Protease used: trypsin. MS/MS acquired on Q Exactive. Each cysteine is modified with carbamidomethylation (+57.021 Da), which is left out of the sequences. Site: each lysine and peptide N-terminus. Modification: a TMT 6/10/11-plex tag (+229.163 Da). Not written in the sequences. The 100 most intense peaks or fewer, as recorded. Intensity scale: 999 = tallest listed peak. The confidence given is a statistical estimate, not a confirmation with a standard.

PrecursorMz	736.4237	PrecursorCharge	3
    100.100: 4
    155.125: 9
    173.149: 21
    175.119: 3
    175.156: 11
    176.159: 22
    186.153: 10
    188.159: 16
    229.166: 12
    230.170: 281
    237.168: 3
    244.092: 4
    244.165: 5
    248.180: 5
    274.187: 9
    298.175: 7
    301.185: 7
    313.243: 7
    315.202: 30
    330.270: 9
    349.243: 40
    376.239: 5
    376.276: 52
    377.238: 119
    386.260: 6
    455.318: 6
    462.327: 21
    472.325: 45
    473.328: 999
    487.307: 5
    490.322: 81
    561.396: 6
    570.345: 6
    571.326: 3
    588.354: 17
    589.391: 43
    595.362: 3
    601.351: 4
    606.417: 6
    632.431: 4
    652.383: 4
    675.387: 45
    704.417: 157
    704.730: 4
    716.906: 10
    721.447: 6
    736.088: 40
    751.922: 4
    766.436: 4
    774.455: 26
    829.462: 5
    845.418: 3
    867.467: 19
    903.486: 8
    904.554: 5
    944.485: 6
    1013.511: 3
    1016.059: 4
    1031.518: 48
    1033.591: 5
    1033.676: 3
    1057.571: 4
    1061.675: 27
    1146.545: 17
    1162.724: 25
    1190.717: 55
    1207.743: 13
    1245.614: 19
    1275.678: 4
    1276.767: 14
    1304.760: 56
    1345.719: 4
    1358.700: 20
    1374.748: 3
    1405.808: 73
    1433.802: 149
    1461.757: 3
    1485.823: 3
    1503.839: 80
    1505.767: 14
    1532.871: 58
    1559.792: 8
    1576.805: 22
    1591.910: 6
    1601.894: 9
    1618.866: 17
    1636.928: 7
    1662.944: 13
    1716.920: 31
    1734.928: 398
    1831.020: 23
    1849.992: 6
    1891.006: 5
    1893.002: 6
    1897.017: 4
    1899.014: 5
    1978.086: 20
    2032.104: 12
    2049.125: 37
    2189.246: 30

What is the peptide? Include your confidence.
FIVDKENEVSDPK, probability 99%

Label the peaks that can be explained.
y1 (376.276) | y2 (473.328) | y2^2+ (237.168) | y3 (588.354) | y4 (675.387) | y5 (774.455) | y9 (1503.839) | y10 (1618.866) | y12 (1831.020) | b1 (377.238) | b2 (490.322) | b3 (589.391) | b4 (704.417) | b5 (1061.675) | b6 (1190.717) | b7 (1304.760) | b8 (1433.802) | b9 (1532.871) | b11 (1734.928) | y2-H2O (455.318) | y3-H2O (570.345) | y3-NH3 (571.326) | y9-H2O (1485.823) | b10-H2O (1601.894) | b11-H2O (1716.920) | a1 (349.243) | a2 (462.327) | a3 (561.396) | a5 (1033.676) | a6 (1162.724) | a7 (1276.767) | a8 (1405.808) | int. EN (244.092) | int. KE (487.307) | int. KEN (601.351) | intact tag (230.170)